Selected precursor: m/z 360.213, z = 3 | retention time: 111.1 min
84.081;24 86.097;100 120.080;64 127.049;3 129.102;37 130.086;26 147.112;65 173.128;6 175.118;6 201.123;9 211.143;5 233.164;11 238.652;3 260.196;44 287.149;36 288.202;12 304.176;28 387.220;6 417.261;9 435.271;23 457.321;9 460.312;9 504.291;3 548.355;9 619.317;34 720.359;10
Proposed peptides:
1) FRISDTVLK, confident
Modifications: none; Molecular formula: C49H83N13O14; Calculated monoisotopic mass: 1077.6182 Da; Matched intensity: 85%; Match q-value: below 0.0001; Protein: Basic-amino-acid specific porin OprD (oprD, Q88NK1); Observed mass: 1077.617 Da
Annotation: 84.081 (immonium K-NH3), 86.097 (immonium L/I), 120.080 (immonium F), 129.102 (y1-H2O+), 130.086 (y1-NH3+), 147.112 (y1+), 173.128 (int(IS-CO)), 201.123 (int(IS)), 260.196 (y2+), 287.149 (b2-NH3+), 304.176 (b2+), 417.261 (b3+), 460.312 (y4+), 504.291 (b4+), 619.317 (b5+), 720.359 (b6+)

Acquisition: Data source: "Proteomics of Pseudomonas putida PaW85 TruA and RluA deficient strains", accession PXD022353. Species sampled: Pseudomonas putida KT2440. The sample: strain: PaW85 (KT2440 isogenic); material: whole cells; genotype: rluA deletion; medium: M9 glucose + casamino acids; time: mid-log phase. Protease for the digest: trypsin. The mass spectrometer used for acquisition was LTQ Orbitrap XL.